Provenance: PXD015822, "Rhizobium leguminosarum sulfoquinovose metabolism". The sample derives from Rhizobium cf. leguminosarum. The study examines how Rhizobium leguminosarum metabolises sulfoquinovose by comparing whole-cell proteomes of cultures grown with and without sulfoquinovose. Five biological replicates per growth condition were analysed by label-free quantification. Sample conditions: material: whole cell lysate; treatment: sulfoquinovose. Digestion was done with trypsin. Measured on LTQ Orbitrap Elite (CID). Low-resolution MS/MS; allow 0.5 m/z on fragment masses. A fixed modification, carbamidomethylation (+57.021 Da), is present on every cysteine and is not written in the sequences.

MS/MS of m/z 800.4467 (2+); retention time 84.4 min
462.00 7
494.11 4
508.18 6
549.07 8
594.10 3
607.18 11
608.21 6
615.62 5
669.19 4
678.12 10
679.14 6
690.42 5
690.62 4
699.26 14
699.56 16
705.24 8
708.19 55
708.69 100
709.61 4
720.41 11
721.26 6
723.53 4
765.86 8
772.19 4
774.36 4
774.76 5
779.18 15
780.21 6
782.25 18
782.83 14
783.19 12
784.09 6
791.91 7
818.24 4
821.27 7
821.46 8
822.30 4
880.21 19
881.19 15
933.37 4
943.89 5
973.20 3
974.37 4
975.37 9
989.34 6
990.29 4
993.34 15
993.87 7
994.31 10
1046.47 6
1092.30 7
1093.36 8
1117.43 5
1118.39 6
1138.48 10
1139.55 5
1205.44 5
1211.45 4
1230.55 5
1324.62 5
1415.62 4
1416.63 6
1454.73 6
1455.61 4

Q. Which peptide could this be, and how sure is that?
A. AIPILVLTTESDAEK
Chance of being right: 99%

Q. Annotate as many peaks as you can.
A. 462.00: y(4)+ | 549.07: y(5)+ | 678.12: y(6)+ | 779.18: y(7)+ | 880.21: y(8)+ | 993.34: y(9)+ | 1092.30: y(10)+ | 1205.44: y(11)+ | 1415.62: y(13)+ | 708.69: y(13)++ | 508.18: b(5)+ | 607.18: b(6)+ | 720.41: b(7)+ | 821.46: b(8)+ | 1138.48: b(11)+ | 1324.62: b(13)+ | 975.37: y(9)-H2O+ | 699.26: y(13)-H2O++ | 608.21: b(6)+ isotope | 679.14: y(6)+ isotope | 721.26: b(7)+ isotope | 780.21: y(7)+ isotope | 822.30: b(8)+ isotope | 1139.55: b(11)+ isotope

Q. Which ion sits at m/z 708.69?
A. Identity of m/z 708.69: y(13)++ - the last 13 residues (PILVLTTESDAEK), charge 2+.

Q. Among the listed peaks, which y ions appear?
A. y4, y5, y6, y7, y8, y9, y10, y11 and y13.